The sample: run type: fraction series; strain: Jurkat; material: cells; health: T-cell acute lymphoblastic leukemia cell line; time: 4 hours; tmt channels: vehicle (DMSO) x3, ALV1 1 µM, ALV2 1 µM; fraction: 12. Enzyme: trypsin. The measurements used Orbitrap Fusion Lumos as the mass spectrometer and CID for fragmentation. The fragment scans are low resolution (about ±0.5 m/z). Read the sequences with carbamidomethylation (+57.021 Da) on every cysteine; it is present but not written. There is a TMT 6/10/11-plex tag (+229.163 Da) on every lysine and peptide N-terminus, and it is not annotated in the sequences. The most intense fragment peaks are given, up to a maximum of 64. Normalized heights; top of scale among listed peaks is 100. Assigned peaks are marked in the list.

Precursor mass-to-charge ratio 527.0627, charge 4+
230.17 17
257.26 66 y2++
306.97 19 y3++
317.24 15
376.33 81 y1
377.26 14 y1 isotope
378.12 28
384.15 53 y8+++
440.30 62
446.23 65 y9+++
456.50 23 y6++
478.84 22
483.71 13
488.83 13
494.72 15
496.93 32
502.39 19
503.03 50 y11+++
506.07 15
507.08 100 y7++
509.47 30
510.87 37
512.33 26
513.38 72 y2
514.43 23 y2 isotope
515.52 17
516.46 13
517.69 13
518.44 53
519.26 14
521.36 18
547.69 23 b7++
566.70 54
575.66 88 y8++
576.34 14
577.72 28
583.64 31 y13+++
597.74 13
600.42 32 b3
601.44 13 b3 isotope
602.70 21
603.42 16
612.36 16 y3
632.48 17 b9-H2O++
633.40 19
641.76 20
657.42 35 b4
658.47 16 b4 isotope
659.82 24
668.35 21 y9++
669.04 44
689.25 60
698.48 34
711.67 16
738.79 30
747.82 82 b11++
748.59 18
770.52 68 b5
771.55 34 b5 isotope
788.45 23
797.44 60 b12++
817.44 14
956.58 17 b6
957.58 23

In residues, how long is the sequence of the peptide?
It has 14 residues.

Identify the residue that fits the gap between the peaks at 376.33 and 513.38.
It works out to 137.05, which fits histidine (H) (residue mass 137.06).

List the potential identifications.
QLEGIWHTSIVVHK, 99%

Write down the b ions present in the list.
b3, b4, b5, b6, b7, b11 and b12.

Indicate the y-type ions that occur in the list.
y1, y2, y3, y6, y7, y8, y9, y11 and y13.

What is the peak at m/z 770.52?
m/z 770.52 = b5; the first 5 residues (QLEGI), charge 1+.